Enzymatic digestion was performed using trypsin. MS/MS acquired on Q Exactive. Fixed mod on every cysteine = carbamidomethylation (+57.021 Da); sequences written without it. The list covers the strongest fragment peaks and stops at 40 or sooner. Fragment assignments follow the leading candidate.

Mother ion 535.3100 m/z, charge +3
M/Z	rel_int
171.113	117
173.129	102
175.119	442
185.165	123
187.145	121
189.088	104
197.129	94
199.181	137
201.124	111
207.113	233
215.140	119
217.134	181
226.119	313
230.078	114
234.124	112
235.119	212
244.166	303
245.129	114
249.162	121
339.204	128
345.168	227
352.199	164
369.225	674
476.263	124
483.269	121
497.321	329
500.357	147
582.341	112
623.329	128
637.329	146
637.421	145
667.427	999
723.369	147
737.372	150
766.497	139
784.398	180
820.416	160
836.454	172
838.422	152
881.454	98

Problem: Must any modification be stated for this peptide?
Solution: No, nothing to report.

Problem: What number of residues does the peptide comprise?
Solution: Residues: 14.

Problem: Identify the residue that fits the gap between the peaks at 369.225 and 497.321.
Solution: For a gap of 128.096, the match is lysine (K), with residue mass 128.095.

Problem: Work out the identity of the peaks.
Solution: y1 +R (175.119) | y3 +PP (369.225) | y4 +K (497.321) | y4++ (249.162) | y6 +GI (667.427) | y7 +V (766.497) | b2 +HP (235.119) | b4 +QL (476.263) | b5 +F (623.329) | b6 +N (737.372) | b7 +T (838.422) | y3-NH3 (352.199) | b3-H2O (345.168) | b7-H2O (820.416) | GI internal (171.113) | TV-CO internal (173.129) | TV internal (201.124) | PQ internal (226.119) | PQL internal (339.204)

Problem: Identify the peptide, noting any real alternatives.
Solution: HPQLFNTVGIKPPR - 99%

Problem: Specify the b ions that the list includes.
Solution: b2, b4, b5, b6 and b7.

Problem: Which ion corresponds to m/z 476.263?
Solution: m/z 476.263 is identified as b4, representing the first 4 residues (HPQL), charge 1+.